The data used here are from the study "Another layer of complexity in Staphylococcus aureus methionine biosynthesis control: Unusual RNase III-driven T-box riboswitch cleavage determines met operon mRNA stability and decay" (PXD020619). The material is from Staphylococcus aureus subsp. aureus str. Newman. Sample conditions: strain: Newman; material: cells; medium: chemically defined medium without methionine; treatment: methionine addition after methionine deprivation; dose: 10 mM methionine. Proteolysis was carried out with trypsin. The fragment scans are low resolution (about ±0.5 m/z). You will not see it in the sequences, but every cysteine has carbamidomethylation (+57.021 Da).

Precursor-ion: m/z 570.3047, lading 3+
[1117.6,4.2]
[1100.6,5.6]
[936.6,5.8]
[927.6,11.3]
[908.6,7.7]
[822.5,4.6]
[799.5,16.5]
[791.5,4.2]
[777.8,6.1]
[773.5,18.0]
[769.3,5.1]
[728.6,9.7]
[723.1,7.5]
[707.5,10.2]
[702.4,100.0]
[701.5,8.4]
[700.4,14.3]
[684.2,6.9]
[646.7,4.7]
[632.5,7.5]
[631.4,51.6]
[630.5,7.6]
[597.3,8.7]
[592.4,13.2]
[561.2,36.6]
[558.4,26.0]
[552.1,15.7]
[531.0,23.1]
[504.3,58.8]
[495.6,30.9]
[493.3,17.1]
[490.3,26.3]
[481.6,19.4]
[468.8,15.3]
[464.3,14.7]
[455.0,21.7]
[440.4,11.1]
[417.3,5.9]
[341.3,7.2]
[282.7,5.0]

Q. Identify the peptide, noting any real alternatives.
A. LR(+10)NVVDDNAADVYVK(+8) (very strong, 99%)

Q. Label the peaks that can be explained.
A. 702.4 = y6 | 504.3 = b9^2 | 631.4 = y5 | 495.6 = b9-18^2 | 531.0 = b10-18^2 | 773.5 = y7 | 493.3 = b4 | 468.8 = b8^2 | 592.4 = b5 | 707.5 = b6 | 728.6 = b13^2 | 597.3 = b11^2 | 632.5 = y5+i | 777.8 = b14^2 | 417.3 = y3 | 936.6 = b8 | 1100.6 = y10-17 | 646.7 = b12^2 | 822.5 = b7 | 1117.6 = y10

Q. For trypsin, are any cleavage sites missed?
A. Zero missed sites.